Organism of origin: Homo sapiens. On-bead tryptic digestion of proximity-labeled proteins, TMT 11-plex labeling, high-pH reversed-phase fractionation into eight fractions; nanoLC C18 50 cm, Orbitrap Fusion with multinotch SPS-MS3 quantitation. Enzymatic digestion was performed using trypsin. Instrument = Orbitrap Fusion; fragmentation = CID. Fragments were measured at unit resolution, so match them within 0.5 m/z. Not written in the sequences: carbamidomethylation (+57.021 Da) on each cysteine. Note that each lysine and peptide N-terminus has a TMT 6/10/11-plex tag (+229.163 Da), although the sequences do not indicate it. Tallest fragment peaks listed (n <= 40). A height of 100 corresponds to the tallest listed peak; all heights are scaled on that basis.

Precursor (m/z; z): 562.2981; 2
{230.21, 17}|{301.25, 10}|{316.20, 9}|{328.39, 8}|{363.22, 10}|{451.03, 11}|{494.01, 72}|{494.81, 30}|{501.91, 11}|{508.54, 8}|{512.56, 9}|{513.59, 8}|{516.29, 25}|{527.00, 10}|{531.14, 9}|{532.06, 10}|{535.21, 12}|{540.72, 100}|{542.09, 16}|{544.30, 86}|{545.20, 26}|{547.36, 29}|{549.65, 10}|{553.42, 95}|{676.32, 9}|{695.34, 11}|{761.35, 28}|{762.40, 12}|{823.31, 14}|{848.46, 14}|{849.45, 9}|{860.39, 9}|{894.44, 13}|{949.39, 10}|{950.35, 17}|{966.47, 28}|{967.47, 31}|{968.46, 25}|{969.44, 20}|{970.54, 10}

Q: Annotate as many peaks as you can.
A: 363.22 -> y3 | 695.34 -> y7 | 823.31 -> y8 | 301.25 -> b1 | 761.35 -> b6 | 848.46 -> b7 | 949.39 -> b8 | 553.42 -> prec-H2O^2+ | 762.40 -> b6 isotope | 849.45 -> b7 isotope

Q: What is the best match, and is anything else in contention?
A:
#1 AQGSTSSTR - 0.98

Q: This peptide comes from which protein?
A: Tyrosine-protein phosphatase non-receptor type substrate 1 (SIRPA, P78324), residues 401 to 409.